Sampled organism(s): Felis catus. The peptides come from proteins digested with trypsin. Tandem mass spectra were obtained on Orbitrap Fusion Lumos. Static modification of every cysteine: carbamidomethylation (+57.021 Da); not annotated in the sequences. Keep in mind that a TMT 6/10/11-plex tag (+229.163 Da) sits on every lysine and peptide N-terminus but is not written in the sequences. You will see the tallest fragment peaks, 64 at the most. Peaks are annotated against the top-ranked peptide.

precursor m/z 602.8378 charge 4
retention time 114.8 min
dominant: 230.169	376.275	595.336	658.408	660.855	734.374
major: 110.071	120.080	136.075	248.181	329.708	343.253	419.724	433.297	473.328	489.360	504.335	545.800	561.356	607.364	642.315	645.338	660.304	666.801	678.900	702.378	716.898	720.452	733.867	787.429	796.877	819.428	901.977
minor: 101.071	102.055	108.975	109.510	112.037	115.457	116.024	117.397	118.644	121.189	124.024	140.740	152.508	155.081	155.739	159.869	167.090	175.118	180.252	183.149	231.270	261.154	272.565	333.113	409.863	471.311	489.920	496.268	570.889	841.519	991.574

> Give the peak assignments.
376.275 is y1, 433.297 is y2, 504.335 is y3, 561.356 is y4, 658.408 is y5, 329.708 is y5(2+), 496.268 is b4(2+), 545.800 is b5(2+), 595.336 is b6(2+), 660.855 is b7(2+), 734.374 is b8(2+), 819.428 is b10(2+), 155.081 is int. PG, 102.055 is imm(E), 230.169 is cleaved tag

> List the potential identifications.
KDCEVVMM[Oxidation]IGLPGAGK
ID confidence: probable

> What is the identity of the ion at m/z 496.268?
The ion b4(2+) accounts for m/z 496.268: the first 4 residues (KDCE), charge 2+.

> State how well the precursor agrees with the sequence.
Theoretical m/z = 602.8384, thus error = -1.0 ppm.